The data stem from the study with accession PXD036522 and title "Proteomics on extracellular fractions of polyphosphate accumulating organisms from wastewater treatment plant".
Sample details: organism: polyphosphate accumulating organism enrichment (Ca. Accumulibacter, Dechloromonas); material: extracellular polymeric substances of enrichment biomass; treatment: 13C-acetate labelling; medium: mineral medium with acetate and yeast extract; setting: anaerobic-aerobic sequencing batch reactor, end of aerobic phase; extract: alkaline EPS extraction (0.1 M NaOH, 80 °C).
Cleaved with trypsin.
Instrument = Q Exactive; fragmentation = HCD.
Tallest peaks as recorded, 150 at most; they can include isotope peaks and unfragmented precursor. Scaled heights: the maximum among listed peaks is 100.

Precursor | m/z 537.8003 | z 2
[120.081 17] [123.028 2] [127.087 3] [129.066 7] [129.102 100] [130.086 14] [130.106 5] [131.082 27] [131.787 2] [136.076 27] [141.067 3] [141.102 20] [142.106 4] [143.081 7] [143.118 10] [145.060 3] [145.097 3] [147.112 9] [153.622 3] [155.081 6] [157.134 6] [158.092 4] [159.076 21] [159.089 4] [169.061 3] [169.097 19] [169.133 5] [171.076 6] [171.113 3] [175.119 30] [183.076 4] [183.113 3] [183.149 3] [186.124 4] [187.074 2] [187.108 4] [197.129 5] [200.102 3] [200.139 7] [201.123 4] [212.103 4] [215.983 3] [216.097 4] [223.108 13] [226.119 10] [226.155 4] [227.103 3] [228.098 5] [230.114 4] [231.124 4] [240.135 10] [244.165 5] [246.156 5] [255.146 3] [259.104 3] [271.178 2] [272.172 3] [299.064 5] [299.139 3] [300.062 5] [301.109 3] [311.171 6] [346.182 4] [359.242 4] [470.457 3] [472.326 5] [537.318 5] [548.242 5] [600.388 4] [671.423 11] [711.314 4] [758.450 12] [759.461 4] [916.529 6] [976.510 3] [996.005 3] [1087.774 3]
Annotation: a(2) (131.08); b(2)-18 (141.07); y(1)-17 (158.09); b(2) (159.08); y(1) (175.12); AGT-18 internal (212.10); b(3) (216.10); AGT internal (230.11); y(2) (246.16); b(4)-18 (299.14); y(3) (359.24); y(4) (472.33); y(5) (600.39); y(6) (671.42); y(7) (758.45); y(9) (916.53)
Shortlist:
* SAGTSAQLLAR | 99%
Mods: none
Precursor neutral mass: 1073.586 Da